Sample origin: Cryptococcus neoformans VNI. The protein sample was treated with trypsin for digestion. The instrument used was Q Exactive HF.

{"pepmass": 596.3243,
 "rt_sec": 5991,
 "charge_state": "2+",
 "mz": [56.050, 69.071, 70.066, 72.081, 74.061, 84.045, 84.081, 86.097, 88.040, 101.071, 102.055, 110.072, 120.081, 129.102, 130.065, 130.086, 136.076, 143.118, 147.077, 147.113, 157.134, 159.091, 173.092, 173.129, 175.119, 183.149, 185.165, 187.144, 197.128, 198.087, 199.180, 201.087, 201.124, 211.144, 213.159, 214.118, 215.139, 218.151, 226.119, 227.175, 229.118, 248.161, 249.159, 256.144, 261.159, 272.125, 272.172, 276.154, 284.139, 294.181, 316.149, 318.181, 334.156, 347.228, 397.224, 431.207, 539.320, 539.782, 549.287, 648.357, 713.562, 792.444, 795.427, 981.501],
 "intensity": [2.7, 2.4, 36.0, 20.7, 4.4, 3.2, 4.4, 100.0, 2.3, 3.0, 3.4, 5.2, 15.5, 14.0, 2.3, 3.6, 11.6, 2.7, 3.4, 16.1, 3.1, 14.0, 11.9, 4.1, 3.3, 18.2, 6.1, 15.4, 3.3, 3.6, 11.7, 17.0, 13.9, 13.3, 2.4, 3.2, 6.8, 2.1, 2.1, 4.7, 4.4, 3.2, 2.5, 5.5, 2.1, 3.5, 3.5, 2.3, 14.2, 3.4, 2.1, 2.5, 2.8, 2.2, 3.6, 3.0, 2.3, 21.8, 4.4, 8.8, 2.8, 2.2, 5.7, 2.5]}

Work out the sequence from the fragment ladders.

The precursor m/z of 596.3243 at charge 2+ translates to a neutral mass of 1190.634 Da.

Here is the y series, read from the C-terminus and starting from water plus a proton (19.018):
y1 147.113: +128.095 = K
y2 248.161: +101.048 = T
y3 347.228: +99.067 = V
y5 549.287: +202.059 = tentatively A + M, or D + S, order unknown
y6 648.357: +99.070 = V
y7 795.427: +147.070 = F
y8 981.501: +186.074 = W
How far from the last y ion to MH+? 210.14 = tentatively L/I + P, order unknown

The b ions, taken from the N-terminus, build up from a proton (1.007):
b2 211.144: +210.137 = tentatively L/I + P, order unknown
b3 397.224: +186.080 = W

The steps fix <gap 210.137>WFV<gap 202.059>VTK, where a mass stands for residues that they leave open.

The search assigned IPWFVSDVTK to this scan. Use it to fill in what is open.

IP weighs 210.137, for the gap of 210.137.
SD weighs 202.059, for the gap of 202.059.
The peptide's calculated mass is 1190.634 Da.

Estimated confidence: 99%
Fragment ions:
147.113: y1
248.161: y2
347.228: y3
549.287: y5
648.357: y6
795.427: y7
981.501: y8
539.782: y9(2+)
211.144: b2
397.224: b3
129.102: y1-H2O
130.086: y1-NH3
183.149: a2
173.129: int(VT-CO)
201.124: int(VT)
256.144: int(PW-CO)
284.139: int(PW)
316.149: int(DVT)
334.156: int(WF)
431.207: int(PWF)
70.066: imm P
72.081: imm V
74.061: imm T
84.081: imm K-NH3
86.097: imm L/I
88.040: imm D
120.081: imm F
159.091: imm W